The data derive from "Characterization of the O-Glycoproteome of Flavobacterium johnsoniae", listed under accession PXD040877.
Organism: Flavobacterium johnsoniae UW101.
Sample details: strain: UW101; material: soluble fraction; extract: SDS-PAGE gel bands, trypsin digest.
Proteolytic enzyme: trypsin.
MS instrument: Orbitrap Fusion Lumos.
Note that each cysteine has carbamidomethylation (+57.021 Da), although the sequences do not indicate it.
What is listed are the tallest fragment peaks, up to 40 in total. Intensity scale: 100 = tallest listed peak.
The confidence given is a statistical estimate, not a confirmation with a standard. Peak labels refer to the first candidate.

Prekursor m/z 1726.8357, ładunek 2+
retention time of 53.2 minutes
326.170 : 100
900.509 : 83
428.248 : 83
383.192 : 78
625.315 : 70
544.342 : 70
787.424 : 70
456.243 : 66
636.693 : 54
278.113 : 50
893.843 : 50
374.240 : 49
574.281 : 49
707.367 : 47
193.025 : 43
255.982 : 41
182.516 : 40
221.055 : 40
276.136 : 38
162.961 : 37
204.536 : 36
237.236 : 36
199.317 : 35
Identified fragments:
- y(3), 374.240
- y(5), 544.342
- y(7), 787.424
- y(8), 900.509
- b(5), 456.243
- a(5), 428.248
- internal PID, 326.170
- internal PIDG, 383.192
- internal PIDGIE, 625.315
Best candidate: GGIVEYPIDGIEPDM(ox)SFLEM(ox)LDVLNEGLINK - low